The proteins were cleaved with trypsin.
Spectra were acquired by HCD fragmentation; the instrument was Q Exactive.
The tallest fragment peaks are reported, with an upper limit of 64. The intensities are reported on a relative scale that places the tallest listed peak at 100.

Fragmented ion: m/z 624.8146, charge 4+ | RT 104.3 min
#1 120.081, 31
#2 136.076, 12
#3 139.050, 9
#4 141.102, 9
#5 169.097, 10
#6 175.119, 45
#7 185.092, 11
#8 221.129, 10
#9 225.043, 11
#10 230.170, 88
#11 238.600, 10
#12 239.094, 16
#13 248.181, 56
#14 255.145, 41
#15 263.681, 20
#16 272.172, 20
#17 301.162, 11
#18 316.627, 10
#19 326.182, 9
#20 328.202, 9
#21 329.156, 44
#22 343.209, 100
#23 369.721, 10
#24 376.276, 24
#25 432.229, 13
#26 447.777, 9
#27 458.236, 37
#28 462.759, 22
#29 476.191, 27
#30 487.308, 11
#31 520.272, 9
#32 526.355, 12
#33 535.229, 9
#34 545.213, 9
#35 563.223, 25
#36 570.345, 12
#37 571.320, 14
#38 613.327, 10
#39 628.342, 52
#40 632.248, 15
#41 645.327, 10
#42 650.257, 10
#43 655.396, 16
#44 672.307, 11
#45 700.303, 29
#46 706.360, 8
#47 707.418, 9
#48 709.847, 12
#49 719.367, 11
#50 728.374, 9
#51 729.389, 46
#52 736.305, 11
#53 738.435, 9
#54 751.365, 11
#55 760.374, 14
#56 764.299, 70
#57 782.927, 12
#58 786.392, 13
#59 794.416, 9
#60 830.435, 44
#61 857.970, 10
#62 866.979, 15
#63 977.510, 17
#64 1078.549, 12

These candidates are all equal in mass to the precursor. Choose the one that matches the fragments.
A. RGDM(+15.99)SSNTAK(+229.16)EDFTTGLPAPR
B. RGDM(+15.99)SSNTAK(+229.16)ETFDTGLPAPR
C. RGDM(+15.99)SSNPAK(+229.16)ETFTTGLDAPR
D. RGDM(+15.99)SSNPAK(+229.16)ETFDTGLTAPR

(C)

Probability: 99%
Peak labels:
- immonium F, 120.081
- internal-PA-CO, 141.102
- internal-PA, 169.097
- y1, 175.119
- intact tag, 230.170
- b4++, 238.600
- y2-NH3, 255.145
- y2, 272.172
- a3, 301.162
- b6-H2O++, 316.627
- y3-NH3, 326.182
- b3, 329.156
- y3, 343.209
- y4, 458.236
- b4, 476.191
- internal-K(+229.16)E, 487.308
- internal-PAK(+229.16), 526.355
- a5, 535.229
- b5-H2O, 545.213
- b5, 563.223
- y5, 571.320
- y6, 628.342
- b6-H2O, 632.248
- b10++, 645.327
- b6, 650.257
- internal-PAK(+229.16)E, 655.396
- b7-CH4SO, 700.303
- b11++, 709.847
- y7, 729.389
- a7, 736.305
- b12-H2O++, 751.365
- b12++, 760.374
- b7, 764.299
- y12++, 782.927
- y8, 830.435
- y14-H2O++, 857.970
- y14++, 866.979
- y9, 977.510
- y10, 1078.549